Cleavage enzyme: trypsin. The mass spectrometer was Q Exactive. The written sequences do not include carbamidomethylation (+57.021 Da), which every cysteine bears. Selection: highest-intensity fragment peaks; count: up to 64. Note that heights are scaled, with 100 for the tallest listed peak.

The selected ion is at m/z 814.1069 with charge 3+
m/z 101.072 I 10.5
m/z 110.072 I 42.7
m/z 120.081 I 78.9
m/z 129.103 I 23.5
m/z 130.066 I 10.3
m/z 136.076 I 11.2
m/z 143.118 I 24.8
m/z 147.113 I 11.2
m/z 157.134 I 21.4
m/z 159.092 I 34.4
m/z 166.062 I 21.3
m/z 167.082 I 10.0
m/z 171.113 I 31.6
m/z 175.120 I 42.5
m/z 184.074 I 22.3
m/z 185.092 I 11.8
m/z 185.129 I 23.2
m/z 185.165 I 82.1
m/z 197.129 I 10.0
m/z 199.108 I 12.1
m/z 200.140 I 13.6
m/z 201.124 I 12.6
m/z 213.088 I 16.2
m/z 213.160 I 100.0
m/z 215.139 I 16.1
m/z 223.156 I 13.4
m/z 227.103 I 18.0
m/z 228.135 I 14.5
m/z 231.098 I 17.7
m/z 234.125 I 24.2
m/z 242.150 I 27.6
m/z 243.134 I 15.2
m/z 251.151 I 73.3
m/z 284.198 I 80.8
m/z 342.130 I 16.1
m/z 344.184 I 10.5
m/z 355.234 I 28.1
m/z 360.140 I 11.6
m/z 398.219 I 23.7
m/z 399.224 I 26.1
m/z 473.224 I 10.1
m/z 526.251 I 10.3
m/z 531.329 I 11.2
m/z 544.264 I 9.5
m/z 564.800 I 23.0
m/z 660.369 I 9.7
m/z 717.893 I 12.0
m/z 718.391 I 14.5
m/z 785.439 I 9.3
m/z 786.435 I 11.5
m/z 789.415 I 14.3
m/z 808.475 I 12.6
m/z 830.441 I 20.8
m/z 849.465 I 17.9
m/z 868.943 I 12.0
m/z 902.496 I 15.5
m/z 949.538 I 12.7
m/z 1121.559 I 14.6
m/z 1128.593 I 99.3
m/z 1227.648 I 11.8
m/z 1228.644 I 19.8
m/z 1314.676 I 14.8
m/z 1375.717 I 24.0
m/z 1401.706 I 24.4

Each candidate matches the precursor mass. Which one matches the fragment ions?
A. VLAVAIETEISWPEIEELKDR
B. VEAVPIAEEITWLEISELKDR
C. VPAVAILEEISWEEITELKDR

VLAVAIETEISWPEIEELKDR, listed as A. Number of matched b and y ions: 11 for A, 4 for B and 4 for C.

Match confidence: firm
Ions assigned:
175.120: y1
531.329: y4
660.369: y5
789.415: y6
902.496: y7
1128.593: y9
564.800: y9(2+)
1314.676: y10
1401.706: y11
213.160: b2
284.198: b3
185.165: a2
242.150: AVA internal
342.130: ETE-H2O internal
344.184: IET internal
355.234: LAVA internal
360.140: ETE internal
473.224: IETE internal
159.092: immonium W